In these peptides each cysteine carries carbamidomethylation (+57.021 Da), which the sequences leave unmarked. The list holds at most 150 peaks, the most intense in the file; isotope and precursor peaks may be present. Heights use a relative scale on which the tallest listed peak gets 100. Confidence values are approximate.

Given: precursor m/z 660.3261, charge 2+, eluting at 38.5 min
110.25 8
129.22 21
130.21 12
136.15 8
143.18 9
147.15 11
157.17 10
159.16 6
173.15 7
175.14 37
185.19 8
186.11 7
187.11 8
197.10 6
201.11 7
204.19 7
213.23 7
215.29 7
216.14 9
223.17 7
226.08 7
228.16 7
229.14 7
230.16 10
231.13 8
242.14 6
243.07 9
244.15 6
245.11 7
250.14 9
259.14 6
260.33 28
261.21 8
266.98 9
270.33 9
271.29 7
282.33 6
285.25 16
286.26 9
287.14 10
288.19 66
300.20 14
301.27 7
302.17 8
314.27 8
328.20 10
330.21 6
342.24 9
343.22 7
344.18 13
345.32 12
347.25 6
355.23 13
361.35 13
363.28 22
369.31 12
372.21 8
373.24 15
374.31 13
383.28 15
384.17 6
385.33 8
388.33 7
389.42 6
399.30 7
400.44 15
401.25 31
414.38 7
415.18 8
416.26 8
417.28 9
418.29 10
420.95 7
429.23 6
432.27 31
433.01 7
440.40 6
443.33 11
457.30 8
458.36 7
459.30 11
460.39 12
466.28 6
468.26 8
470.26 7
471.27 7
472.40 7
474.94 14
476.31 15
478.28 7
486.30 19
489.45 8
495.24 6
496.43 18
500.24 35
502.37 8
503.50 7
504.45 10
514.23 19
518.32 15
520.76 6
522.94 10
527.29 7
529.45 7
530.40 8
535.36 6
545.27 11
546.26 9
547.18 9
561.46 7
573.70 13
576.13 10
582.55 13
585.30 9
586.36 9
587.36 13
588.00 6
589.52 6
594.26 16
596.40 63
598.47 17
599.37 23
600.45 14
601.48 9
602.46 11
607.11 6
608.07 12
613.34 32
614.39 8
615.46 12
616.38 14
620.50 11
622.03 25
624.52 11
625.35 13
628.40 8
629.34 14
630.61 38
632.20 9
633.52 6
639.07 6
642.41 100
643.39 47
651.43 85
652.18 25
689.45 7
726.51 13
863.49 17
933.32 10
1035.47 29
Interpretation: (ac)-NQGDHLLHSTR
How sure: 90%
Formula: C54H86N20O19
Precursor mass error: -0.1 ppm
Matched intensity: 20%
Backbone bonds with an ion: 9 of 10
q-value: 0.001
Neutral mass: 1318.638 Da
Assignments:
157.17  b1
175.14  y1
259.14  y2-NH3
285.25  b2
342.24  b3
363.28  y3
429.23  a4
432.27  y7^2+
457.30  b4
500.24  y4
518.32  y9^2+
594.26  b5
613.34  y5
614.39  y5 isotope
651.43  precursor-H2O^2+
726.51  y6
863.49  y7
1035.47  y9

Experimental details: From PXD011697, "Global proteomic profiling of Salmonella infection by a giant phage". The sample: organism: Salmonella enterica serovar Typhimurium; material: cells; medium: M9CA medium with glucose. Protease for the digest: trypsin. Acquired on Orbitrap Fusion Lumos. The fragment scans are low resolution (about ±0.5 m/z).